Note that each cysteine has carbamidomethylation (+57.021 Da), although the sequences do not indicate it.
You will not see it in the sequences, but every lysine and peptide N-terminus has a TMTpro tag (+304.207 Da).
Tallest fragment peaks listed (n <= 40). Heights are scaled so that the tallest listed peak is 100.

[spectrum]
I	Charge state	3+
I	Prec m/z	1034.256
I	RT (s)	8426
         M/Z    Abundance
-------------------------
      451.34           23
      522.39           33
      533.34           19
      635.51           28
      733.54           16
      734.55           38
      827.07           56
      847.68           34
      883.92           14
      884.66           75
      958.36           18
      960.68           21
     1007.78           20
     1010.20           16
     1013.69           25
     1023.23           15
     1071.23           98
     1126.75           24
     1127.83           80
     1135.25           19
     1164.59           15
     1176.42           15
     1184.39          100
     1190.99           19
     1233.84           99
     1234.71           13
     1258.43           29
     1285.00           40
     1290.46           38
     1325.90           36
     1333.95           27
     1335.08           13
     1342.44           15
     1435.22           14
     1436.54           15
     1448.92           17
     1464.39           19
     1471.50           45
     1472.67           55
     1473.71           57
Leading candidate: LDAEVSKWDDSGNDIIVLAK (99%)
Modified residues: only the fixed ones; Elemental formula: C120[13C]21H229N27[15N]6O43; Explained intensity: 67%; Backbone bonds with an ion: 13 of 19; Source protein: Catenin alpha-1 (CTNNA1, P35221); Order not fixed by the main ion series: A3-E4, S6-D9, S11-N13
Fragment annotation: 1184.39 is b(16)(2+), 1233.84 is b(17)(2+), 1071.23 is b(14)(2+), 1127.83 is b(15)(2+), 884.66 is b(10)(2+), 827.07 is b(9)(2+), 1285.00 is y(18)(2+), 1290.46 is b(18)(2+), 734.55 is y(4), 1325.90 is b(19)(2+), 847.68 is y(5), 522.39 is y(2), 635.51 is y(3), 1013.69 is b(13)(2+), 451.34 is y(1), 960.68 is y(6), 1135.25 is y(15)(2+), 533.34 is b(2), 1448.92 is y(11), 733.54 is b(4), 1342.44 is y(19)(2+)

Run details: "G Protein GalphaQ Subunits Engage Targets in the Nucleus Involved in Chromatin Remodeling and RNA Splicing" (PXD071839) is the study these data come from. Sample: Homo sapiens. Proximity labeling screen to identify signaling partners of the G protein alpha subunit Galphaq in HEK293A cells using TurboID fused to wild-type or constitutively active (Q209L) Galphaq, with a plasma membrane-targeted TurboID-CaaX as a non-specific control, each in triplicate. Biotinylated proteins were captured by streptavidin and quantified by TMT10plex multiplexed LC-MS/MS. Experimental condition: strain: HEK293A; material: cells; extract: streptavidin pulldown of biotinylated proteins; multiplexed conditions: Galphaq(Q209L)-TurboID, Galphaq(wild type)-TurboID, TurboID-CaaX control. The sample was digested using trypsin. Fragment spectra were generated by CID and measured on Orbitrap Fusion. Low-resolution MS/MS; allow 0.5 m/z on fragment masses.